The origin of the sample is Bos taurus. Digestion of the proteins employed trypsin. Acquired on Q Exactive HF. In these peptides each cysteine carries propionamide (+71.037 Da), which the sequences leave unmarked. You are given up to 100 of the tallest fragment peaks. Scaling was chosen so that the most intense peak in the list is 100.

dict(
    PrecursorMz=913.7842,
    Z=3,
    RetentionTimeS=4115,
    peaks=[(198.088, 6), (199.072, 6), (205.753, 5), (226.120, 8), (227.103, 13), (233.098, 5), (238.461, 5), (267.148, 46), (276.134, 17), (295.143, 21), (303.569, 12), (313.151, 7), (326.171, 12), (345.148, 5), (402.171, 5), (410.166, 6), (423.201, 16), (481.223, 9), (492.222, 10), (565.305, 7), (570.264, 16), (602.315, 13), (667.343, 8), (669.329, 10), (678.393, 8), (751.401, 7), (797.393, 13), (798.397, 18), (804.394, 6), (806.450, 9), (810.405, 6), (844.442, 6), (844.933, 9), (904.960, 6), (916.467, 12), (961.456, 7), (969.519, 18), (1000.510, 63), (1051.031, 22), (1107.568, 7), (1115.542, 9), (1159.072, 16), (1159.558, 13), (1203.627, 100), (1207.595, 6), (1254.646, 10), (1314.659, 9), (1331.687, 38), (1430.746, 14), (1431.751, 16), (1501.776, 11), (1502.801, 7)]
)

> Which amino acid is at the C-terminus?
Arginine, written R.

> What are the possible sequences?
1) FFQSETPAGSWAVQPHYQLATAFR - 0.99

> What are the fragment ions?
226.120: int QP; 267.148: a2; 276.134: int FQ; 295.143: b2; 313.151: int PAGS; 423.201: b3; 492.222: b4-H2O; 565.305: y5; 570.264: int PAGSWA; 602.315: y10²⁺; 678.393: y6; 751.401: y13²⁺; 806.450: y7; 844.442: y14²⁺; 916.467: y16²⁺; 969.519: y8; 1000.510: y18²⁺; 1051.031: y19²⁺; 1115.542: y20²⁺; 1159.072: y21²⁺; 1203.627: y10; 1314.659: y11-NH3; 1331.687: y11; 1430.746: y12; 1431.751: y12 M+1; 1501.776: y13

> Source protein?
Xaa-Arg dipeptidase (PM20D2, G3X6X9), residues 65 to 88.

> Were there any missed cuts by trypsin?
No, none.

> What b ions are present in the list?
b2 and b3.

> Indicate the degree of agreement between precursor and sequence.
Taking 913.7820 as the calculated m/z, the error equals +2.4 ppm.